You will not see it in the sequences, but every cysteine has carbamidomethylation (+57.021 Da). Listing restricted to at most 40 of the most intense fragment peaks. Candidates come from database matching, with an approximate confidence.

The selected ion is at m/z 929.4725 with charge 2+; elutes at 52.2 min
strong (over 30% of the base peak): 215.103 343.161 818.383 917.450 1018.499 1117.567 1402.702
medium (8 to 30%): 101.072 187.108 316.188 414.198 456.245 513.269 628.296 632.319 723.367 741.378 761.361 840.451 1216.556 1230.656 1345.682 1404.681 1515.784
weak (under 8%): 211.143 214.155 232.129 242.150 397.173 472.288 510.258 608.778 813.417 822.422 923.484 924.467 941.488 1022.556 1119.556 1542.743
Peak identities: 818.383 [y_7] | 343.161 [b_3] | 1018.499 [y_9] | 1402.702 [y_13] | 1117.567 [y_10] | 215.103 [b_2] | 917.450 [y_8] | 187.108 [a_2] | 741.378 [b_7] | 101.072 [imm. Q] | 456.245 [b_4] | 632.319 [y_5] | 1515.784 [y_14] | 628.296 [b_6] | 1345.682 [y_12] | 1230.656 [y_11] | 840.451 [b_8] | 414.198 [QIGD internal] | 761.361 [y_6] | 316.188 [y_3] | 513.269 [b_5] | 723.367 [b_7-H2O] | 813.417 [y_15-H2O 2+] | 923.484 [b_9-H2O] | 211.143 [PL internal] | 1022.556 [b_10-H2O] | 214.155 [QI-CO internal] | 472.288 [y_4] | 242.150 [QI internal] | 941.488 [b_9] | 822.422 [y_15 2+] | 924.467 [b_9-NH3]
Possible peptides:
* DVQIGDIVTVGECRPLS	almost certain
Molecular formula: C78H132N22O28S | Mass error: +0.1 ppm | Share of listed intensity explained: 92% | Source protein: Small ribosomal subunit protein uS17 (RPS11, P62280) | Position in protein: 119-135 | Taxon: Homo sapiens | Order not fixed by the main ion series: D1-V2, P15-S17

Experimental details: The sample was obtained from Homo sapiens. The sample: strain: HEK293T; medium: DMEM with 10% fetal calf serum and 2 mM glutamine; method: Q Exactive, HCD, label-free. Method used for fragmentation: HCD.